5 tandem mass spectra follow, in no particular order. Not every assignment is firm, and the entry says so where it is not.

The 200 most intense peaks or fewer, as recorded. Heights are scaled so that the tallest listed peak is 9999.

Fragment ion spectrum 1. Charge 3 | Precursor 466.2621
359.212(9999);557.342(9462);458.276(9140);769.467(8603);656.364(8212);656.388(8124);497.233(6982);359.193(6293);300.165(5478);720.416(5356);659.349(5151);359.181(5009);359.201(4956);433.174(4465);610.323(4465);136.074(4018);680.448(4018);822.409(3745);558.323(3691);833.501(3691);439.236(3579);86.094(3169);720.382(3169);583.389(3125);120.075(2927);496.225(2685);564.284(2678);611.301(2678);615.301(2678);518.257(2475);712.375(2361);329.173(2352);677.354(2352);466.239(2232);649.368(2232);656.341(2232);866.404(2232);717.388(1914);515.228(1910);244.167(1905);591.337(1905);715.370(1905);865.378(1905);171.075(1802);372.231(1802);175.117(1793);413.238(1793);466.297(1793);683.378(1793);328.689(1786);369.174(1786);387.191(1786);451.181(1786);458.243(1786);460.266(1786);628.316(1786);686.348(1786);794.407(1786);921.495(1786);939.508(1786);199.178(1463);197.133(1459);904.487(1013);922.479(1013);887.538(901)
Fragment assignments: 175.117 = y1; 359.201 = y3; 458.276 = y4; 557.342 = y5; 720.416 = y6; 833.501 = y7; 451.181 = b4; 677.354 = b6; 433.174 = b4-H2O; 659.349 = b6-H2O; 822.409 = b7-H2O; 86.094 = imm. L/I; 136.074 = imm. Y
Interpretation: TDFSILYVVPSR
Match confidence: 0.99
Not ruled out: none close
Backbone bonds with an ion: 7 of 11 | Taxon: Homo sapiens | Observed mass: 1395.764 Da | Order not shown by the fragments: T1-S4, P10-S11

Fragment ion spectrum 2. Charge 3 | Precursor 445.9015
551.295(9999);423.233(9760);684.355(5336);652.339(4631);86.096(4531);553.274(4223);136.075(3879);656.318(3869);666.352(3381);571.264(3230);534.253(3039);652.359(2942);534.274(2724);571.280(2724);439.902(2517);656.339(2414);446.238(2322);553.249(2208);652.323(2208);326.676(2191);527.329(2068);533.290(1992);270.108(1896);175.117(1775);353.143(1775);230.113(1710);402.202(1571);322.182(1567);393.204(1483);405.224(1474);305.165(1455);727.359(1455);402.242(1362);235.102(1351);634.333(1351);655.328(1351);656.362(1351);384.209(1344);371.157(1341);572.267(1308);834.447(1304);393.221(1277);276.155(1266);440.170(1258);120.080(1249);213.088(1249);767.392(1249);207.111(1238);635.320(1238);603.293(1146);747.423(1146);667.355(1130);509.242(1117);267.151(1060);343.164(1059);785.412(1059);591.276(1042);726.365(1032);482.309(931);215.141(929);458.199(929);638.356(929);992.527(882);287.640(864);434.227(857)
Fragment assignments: 175.117 = y1; 322.182 = y2; 423.233 = y3; 551.295 = y4; 276.155 = y4^2; 652.339 = y5; 326.676 = y5^2; 571.280 = b6; 684.355 = b7; 785.412 = b8; 305.165 = y2-NH3; 405.224 = y3-H2O; 533.290 = y4-H2O; 534.274 = y4-NH3; 267.151 = y4-H2O^2; 634.333 = y5-H2O; 635.320 = y5-NH3; 747.423 = y6-H2O; 834.447 = y7-H2O; 992.527 = y9-H2O; 603.293 = y11-NH3^2; 666.352 = b7-H2O; 767.392 = b8-H2O; 656.362 = a7; 439.902 = precursor-H2O^3; 213.088 = internal-PD; 215.141 = internal-LT; 230.113 = internal-TQ; 270.108 = internal-PDG; 371.157 = internal-PDGT; 86.096 = imm. L/I; 120.080 = imm. F; 667.355 = b7-H2O iso1
Interpretation: LPDGTSLTQTFR
Match confidence: 0.99
Not ruled out: none close
Backbone bonds with an ion: 6 of 11 | Taxon: Homo sapiens | Observed mass: 1334.683 Da | Order not shown by the fragments: L1-S6

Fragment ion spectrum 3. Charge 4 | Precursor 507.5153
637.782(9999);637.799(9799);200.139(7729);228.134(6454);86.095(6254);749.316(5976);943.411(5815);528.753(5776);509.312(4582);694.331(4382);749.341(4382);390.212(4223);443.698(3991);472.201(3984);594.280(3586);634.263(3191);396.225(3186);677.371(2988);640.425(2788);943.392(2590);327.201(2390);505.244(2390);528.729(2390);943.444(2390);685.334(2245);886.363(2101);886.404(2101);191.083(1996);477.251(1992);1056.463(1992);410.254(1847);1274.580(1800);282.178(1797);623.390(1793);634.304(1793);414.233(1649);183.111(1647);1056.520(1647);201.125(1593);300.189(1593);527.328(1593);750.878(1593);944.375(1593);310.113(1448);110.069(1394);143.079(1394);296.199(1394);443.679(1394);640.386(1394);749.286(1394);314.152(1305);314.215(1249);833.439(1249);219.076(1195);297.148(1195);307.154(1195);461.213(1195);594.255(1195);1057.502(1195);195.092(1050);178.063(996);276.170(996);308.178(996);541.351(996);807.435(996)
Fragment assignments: 276.170 = y2; 390.212 = y3; 505.244 = y4; 749.316 = y6; 886.363 = y7; 443.679 = y7^2; 943.392 = y8; 472.201 = y8^2; 1056.463 = y9; 528.729 = y9^2; 594.255 = y10^2; 637.782 = y11^2; 694.331 = y12^2; 228.134 = b2; 327.201 = b3; 414.233 = b4; 527.328 = b5; 396.225 = b4-H2O; 509.312 = b5-H2O; 623.390 = b6-NH3; 200.139 = a2; 201.125 = internal-SL; 310.113 = internal-GHD; 86.095 = imm. L/I; 110.069 = imm. H
Interpretation: NIVSLLLSMLGHDEDNTR
Match confidence: 0.99
Not ruled out: none close
Backbone bonds with an ion: 14 of 17 | Taxon: Homo sapiens | Observed mass: 2026.032 Da | Order not shown by the fragments: N1-I2, D13-E14, T17-R18

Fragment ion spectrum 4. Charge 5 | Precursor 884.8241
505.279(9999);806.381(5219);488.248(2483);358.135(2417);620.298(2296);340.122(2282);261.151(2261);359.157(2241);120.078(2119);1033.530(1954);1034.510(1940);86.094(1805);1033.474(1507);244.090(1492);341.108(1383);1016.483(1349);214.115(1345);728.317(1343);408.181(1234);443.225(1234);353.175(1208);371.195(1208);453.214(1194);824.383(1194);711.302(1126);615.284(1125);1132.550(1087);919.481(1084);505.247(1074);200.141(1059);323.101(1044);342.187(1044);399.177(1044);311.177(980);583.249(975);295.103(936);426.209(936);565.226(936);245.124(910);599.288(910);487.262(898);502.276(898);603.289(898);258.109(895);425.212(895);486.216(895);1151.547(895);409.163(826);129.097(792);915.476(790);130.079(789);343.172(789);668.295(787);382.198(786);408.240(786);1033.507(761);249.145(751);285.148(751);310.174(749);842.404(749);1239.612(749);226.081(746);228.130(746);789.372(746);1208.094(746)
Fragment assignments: 261.151 = y2; 505.279 = y4; 620.298 = y5; 806.381 = y6; 919.481 = y7; 1033.507 = y8; 244.090 = b2; 358.135 = b3; 728.317 = b6; 487.262 = y4-H2O; 488.248 = y4-NH3; 603.289 = y5-NH3; 789.372 = y6-NH3; 1016.483 = y8-NH3; 226.081 = b2-H2O; 340.122 = b3-H2O; 341.108 = b3-NH3; 453.214 = b4-H2O; 711.302 = b6-NH3; 824.383 = b7-NH3; 258.109 = internal-EQ; 371.195 = internal-IEQ; 399.177 = internal-FHN; 86.094 = imm. L/I; 120.078 = imm. F
Interpretation: ENNIEQIYPVNAISFHNIHNTFATGGSDGFVNIWDPFNK
Match confidence: 0.60
Not ruled out: anything else (prob. 0.40)
Observed mass: 4419.084 Da

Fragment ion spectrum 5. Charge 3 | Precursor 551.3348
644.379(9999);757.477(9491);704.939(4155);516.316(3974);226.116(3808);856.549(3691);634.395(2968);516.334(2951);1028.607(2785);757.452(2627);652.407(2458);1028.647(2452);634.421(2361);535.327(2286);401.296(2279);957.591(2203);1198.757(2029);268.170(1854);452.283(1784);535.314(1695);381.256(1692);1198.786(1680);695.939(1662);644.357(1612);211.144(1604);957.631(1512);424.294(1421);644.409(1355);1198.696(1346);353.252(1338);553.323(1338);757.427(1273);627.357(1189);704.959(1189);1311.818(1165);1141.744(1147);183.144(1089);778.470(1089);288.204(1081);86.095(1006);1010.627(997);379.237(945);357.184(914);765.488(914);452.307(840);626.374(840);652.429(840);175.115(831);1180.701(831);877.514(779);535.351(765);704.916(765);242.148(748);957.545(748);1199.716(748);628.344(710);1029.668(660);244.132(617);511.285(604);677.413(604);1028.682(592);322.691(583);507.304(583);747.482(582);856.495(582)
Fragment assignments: 175.115 = y1; 288.204 = y2; 401.296 = y3; 516.316 = y4; 644.379 = y5; 322.691 = y5^2; 757.452 = y6; 379.237 = y6^2; 957.591 = y8; 1028.607 = y9; 1198.696 = y11; 1311.818 = y12; 704.939 = y13^2; 244.132 = b3; 511.285 = b6; 626.374 = y5-H2O; 627.357 = y5-NH3; 1180.701 = y11-H2O; 695.939 = y13-H2O^2; 226.116 = b3-H2O; 677.413 = b8-H2O; 877.514 = b10-H2O; 86.095 = imm. L/I
Interpretation: GSVPLGLATVLQDLLR
Match confidence: 0.99
Not ruled out: none close
Backbone bonds with an ion: 12 of 15 | Taxon: Homo sapiens | Observed mass: 1650.983 Da | Order not shown by the fragments: G1-V3, T9-V10

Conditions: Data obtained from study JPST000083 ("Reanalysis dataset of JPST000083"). Taxonomy: Homo sapiens. iPSC protein digest analysed without prefractionation on a two-meter monolithic silica C18 capillary column coupled to a TripleTOF 5600; data searched with ProteinPilot, X!Tandem and Comet against UniProt/Swiss-Prot human. The protein sample was treated with trypsin for digestion. Mass spectrometer: TripleTOF 5600.